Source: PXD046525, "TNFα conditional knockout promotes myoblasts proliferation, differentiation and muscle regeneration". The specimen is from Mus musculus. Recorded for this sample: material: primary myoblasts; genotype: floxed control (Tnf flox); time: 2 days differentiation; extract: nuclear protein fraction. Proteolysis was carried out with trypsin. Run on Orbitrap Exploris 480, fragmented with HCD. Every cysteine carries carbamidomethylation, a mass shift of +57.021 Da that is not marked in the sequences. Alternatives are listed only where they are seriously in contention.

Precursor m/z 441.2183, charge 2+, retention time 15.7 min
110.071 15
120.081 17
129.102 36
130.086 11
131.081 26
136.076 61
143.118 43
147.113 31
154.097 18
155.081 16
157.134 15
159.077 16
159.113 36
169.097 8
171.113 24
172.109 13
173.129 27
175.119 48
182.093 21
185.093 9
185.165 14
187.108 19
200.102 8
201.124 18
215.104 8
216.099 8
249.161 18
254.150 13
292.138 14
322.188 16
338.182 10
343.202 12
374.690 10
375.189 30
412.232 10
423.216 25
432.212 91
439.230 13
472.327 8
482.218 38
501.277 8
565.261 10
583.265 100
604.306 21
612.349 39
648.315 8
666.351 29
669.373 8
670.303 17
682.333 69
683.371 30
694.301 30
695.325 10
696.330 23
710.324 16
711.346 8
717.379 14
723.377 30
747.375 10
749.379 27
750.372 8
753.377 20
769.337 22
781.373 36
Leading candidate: QAVTCFR
Assignment confidence: firm, 99%
Other contenders: none found
PTMs: only the fixed ones; Formula: C37H60N12O11S; Error: -0.5 ppm; Explained intensity: 32%; From protein: Obscurin (Obscn, A2AAJ9); Protein positions: 6019-6025; Protein's organism: Mus musculus; Measured neutral mass: 880.422 Da
Labelled peaks: {"120.08": "imm. F", "172.11": "a2", "175.12": "y1", "182.09": "b2-H2O", "200.10": "b2", "292.14": "y4 2+", "322.19": "y2", "432.21": "precursor-H2O 2+", "482.22": "y3", "565.26": "y4-H2O", "583.27": "y4", "682.33": "y5", "753.38": "y6"}